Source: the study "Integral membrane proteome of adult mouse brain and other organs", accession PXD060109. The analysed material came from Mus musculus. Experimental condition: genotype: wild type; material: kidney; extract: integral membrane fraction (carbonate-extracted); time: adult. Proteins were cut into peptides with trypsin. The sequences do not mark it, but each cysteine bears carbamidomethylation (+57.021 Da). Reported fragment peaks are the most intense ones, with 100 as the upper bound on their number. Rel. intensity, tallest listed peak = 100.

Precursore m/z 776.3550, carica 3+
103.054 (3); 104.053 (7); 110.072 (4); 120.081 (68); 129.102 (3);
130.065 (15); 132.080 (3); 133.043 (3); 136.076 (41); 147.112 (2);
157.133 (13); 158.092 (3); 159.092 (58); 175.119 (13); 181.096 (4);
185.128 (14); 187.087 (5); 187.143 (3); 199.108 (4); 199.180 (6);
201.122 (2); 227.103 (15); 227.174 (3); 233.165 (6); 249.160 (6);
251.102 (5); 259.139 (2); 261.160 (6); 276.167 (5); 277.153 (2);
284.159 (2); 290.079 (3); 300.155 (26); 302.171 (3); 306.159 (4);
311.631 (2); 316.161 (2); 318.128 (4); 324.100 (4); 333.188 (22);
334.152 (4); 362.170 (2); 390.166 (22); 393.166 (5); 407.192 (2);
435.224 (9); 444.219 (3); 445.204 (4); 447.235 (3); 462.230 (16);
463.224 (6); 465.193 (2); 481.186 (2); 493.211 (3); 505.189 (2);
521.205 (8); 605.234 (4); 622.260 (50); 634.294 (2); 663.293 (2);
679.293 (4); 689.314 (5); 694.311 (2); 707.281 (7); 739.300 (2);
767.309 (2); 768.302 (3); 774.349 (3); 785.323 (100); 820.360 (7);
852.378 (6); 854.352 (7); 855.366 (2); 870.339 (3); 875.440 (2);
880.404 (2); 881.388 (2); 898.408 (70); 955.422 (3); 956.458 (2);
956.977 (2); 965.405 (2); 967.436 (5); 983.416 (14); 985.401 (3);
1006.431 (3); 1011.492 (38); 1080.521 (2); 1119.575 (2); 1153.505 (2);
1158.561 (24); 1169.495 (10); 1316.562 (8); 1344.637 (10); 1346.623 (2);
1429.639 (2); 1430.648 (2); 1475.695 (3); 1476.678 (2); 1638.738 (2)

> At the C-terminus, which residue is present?
It is arginine (R).

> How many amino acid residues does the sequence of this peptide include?
Residue count: 18.

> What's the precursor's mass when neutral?
Taking the proton mass 1.00728 off the m/z and then multiplying by 3 gives 2326.043 Da.

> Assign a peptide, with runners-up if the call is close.
1) LADYPEYMWFLLYCEGTR, probability 0.99

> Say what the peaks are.
| m/z | ion |
|---|---|
| 104.053 | imm(M) |
| 120.081 | imm(F) |
| 133.043 | imm(C(cam)) |
| 136.076 | imm(Y) |
| 157.133 | a2+ |
| 158.092 | y1-NH3+ |
| 159.092 | imm(W) |
| 175.119 | y1+ |
| 185.128 | b2+ |
| 199.108 | int PE-CO |
| 199.180 | int LL-CO |
| 227.103 | int PE |
| 227.174 | int LL |
| 233.165 | int FL-CO |
| 249.160 | int LY-CO |
| 259.139 | y2-NH3+ |
| 261.160 | int FL |
| 276.167 | y2+ |
| 277.153 | int LY |
| 290.079 | int CE |
| 300.155 | b3+ |
| 306.159 | int WF-CO |
| 311.631 | y5++ |
| 316.161 | y3-NH3+ |
| 318.128 | int MW |
| 324.100 | int YC |
| 333.188 | y3+ |
| 334.152 | int WF |
| 390.166 | int YPE |
| 393.166 | y6++ |
| 444.219 | y4-H2O+ |
| 445.204 | b4-H2O+ |
| 447.235 | int WFL |
| 462.230 | y4+ |
| 465.193 | int MWF |
| 481.186 | int YMW |
| 505.189 | int DYPE |
| 521.205 | int PEYM |
| 605.234 | y5-NH3+ |
| 622.260 | y5+ |
| 689.314 | b6+ |
| 707.281 | int PEYMW |
| 767.309 | y6-H2O+ |
| 768.302 | y6-NH3+ |
| 785.323 | y6+ |
| 852.378 | b7+ |
| 854.352 | int PEYMWF |
| 880.404 | y7-H2O+ |
| 881.388 | y7-NH3+ |
| 898.408 | y7+ |
| 955.422 | a8+ |
| 965.405 | b8-H2O+ |
| 983.416 | b8+ |
| 1011.492 | y8+ |
| 1158.561 | y9+ |
| 1169.495 | b9+ |
| 1316.562 | b10+ |
| 1344.637 | y10+ |
| 1429.639 | b11+ |
| 1430.648 | b11+ iso1 |
| 1638.738 | y12+ |

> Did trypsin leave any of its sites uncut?
No.

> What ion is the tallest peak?
m/z 785.323 is labelled y6+, which refers to the last 6 residues (YCEGTR), charge 1+.